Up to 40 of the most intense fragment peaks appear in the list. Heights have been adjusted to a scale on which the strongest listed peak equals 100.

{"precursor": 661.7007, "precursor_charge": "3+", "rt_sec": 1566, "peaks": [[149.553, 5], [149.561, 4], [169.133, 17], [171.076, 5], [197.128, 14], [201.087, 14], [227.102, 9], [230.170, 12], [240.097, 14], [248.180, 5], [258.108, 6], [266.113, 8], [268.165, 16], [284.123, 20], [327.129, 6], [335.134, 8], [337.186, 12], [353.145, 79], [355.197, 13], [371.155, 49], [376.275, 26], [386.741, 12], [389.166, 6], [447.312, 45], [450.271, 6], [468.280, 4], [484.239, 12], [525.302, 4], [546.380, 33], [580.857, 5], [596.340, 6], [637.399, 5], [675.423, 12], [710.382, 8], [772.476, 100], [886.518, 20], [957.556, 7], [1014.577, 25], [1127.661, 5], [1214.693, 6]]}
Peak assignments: 376.275 -> y_1 | 447.312 -> y_2 | 546.380 -> y_3 | 675.423 -> y_4 | 772.476 -> y_5 | 386.741 -> y_5(2+) | 886.518 -> y_6 | 957.556 -> y_7 | 1014.577 -> y_8 | 1127.661 -> y_9 | 1214.693 -> y_10 | 201.087 -> b_2 | 389.166 -> b_4 | 284.123 -> b_3-18 | 371.155 -> b_4-18 | 484.239 -> b_5-18 | 169.133 -> PV-28 internal | 197.128 -> PV internal | 227.102 -> PE internal | 268.165 -> PVA internal | 355.197 -> PVAS internal | 468.280 -> PVASL internal | 525.302 -> PVASLG internal | 230.170 -> whole tag
Putative IDs:
#1 [Acetyl]-ASTSIPVASLGANPEVAK[TMT6plex] - 99%
Modifications: acetylation on the N-terminus and a TMT 6/10/11-plex tag on K18
Calculated monoisotopic mass: 1982.0887 Da
Error: -4.3 ppm
Intensity explained: 72%
Backbone bonds with an ion: 12 of 17
Precursor neutral mass: 1982.080 Da
Order not fixed by the main ion series: A1-S2, T3-S4, I5-A8

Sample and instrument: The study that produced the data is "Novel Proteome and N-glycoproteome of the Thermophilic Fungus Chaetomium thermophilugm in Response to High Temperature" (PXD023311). The sample originates from Thermochaetoides thermophila. Sample details: strain: CGMCC 3.17990; material: mycelium; medium: CCM medium; time: 3 days growth; temperature: 30, 50 and 55 °C mixed in one TMT set; fraction: 18. The sample was digested using trypsin. How were the spectra acquired? On Q Exactive Plus, using HCD.